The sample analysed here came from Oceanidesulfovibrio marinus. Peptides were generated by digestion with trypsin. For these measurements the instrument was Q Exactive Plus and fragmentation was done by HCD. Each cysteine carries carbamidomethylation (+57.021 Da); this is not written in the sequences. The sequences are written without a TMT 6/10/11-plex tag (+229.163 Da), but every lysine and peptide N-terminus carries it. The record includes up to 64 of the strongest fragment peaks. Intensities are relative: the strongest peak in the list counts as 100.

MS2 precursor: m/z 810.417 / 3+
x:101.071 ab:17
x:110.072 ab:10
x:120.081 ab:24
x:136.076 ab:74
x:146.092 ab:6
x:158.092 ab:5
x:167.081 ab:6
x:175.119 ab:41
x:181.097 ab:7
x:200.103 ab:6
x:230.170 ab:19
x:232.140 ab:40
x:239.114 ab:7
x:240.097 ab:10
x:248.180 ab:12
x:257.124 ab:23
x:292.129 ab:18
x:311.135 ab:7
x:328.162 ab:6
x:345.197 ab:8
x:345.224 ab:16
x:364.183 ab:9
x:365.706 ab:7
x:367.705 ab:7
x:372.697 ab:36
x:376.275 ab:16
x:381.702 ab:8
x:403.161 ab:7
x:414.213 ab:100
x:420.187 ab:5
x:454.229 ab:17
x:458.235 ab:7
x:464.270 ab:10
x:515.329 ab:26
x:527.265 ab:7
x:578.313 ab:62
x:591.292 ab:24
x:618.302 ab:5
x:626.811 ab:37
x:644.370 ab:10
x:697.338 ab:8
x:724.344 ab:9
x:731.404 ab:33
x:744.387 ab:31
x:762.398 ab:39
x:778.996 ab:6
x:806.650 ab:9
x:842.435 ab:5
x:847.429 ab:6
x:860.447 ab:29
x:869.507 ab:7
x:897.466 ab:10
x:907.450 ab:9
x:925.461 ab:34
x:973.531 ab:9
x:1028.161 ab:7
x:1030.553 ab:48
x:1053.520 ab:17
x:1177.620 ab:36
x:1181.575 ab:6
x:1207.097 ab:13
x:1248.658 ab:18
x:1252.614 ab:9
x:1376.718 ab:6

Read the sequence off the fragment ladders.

Neutral mass 2428.229 Da (precursor m/z 810.417, 3+).

Reading the y ions from the C-terminus, with water plus a proton (19.018) as the start:
y1 175.119: +156.101 = R
y2 232.140: +57.021 = G
y3 345.224: +113.084 = L/I
y5 515.329: +170.105 = perhaps A + V, or G + L/I (order unknown)
y6 644.370: +129.041 = E
y7 731.404: +87.034 = S
y8 860.447: +129.043 = E
y9 973.531: +113.084 = L/I
y10 1030.553: +57.022 = G
y11 1177.620: +147.067 = F
y12 1248.658: +71.038 = A
y13 1376.718: +128.060 = Q
Gap from the last y ion to MH+: 1052.52 = a gap (residues unknown)

b ladder from the N-terminus, baseline proton = 1.007:
b2 464.270: +463.263 = perhaps A + Y, or F + S, or H + P, after taking off the terminal +229.16 (order unknown)
b3 578.313: +114.043 = N
b5 762.398: +184.085 = perhaps P + S (order unknown)
b6 925.461: +163.063 = Y
b7 1053.520: +128.059 = Q
b8 1181.575: +128.055 = Q
b9 1252.614: +71.039 = A

From these steps alone: [463.263]N[184.085]YQQAFGLESE[170.105]LGR. Read L as L or I.

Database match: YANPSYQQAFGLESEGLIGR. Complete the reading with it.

- (+229.16)-YA: calculated 463.263, observed 463.263
- PS: calculated 184.085, observed 184.085
- GL: calculated 170.106, observed 170.105
Whole peptide: calculated 2428.223 Da, measured 2428.229.

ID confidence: 99%
Annotated peaks: immonium Q (101.071); immonium F (120.081); immonium Y (136.076); y1-NH3+ (158.092); y1+ (175.119); int QA (200.103); intact tag (230.170); y2+ (232.140); int QQ (257.124); int YQ (292.129); int QQA (328.162); y3+ (345.224); int YQQ (420.187); b2+ (464.270); y5+ (515.329); b3+ (578.313); y6+ (644.370); y7+ (731.404); b5-H2O+ (744.387); b5+ (762.398); y8-H2O+ (842.435); y8+ (860.447); a6+ (897.466); b6-H2O+ (907.450); b6+ (925.461); y9+ (973.531); y10+ (1030.553); b7+ (1053.520); y11+ (1177.620); b8+ (1181.575); y12+ (1248.658); b9+ (1252.614); y13+ (1376.718)